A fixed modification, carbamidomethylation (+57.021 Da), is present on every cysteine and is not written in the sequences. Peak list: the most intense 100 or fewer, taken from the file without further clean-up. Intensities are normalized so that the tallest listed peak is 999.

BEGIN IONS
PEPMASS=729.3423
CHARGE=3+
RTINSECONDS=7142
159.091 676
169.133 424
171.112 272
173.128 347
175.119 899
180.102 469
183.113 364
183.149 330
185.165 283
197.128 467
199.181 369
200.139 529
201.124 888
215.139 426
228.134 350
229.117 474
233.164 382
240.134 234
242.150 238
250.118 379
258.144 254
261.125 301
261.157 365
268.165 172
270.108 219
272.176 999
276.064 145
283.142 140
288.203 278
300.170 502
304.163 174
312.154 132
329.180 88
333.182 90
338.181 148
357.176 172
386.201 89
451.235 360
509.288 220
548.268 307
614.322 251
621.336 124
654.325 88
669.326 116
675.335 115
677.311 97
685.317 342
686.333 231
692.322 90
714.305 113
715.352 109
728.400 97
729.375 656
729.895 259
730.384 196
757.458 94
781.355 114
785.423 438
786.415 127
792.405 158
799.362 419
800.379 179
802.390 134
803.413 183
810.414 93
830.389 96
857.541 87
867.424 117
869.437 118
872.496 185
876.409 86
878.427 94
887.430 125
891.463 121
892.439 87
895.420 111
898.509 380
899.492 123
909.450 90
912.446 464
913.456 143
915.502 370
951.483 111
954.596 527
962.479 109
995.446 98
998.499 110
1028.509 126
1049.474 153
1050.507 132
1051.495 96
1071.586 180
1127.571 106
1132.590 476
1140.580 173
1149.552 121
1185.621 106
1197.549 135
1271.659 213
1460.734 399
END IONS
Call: LWIDNSGEMDIINHNTGEK
Match probability: 90%
PTMs: none
Formula: C93H144N26O33S
Calculated mass: 2185.0110 Da
Mass error: -2.7 ppm
Intensity explained: 19%
Backbone bonds with an ion: 7 of 18
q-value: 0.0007
Measured neutral mass: 2185.005 Da
Ion assignments:
* 159.091 = imm(W)
* 258.144 = y2-H2O
* 272.176 = a2
* 300.170 = b2
* 333.182 = y3
* 548.268 = y5
* 685.317 = y6
* 692.322 = y12-NH3²⁺
* 781.355 = y7-H2O
* 799.362 = y7
* 895.420 = y8-NH3
* 912.446 = y8
* 913.456 = y8 isotope
* 1140.580 = y10

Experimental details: The sample is from Schistosoma mansoni. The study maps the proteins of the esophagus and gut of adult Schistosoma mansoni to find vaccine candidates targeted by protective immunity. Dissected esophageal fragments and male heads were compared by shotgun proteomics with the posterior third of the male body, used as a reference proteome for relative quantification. Sample conditions: material: male posterior third (back end); time: adult, 45 days after mouse infection; sex: male. Protease used: trypsin.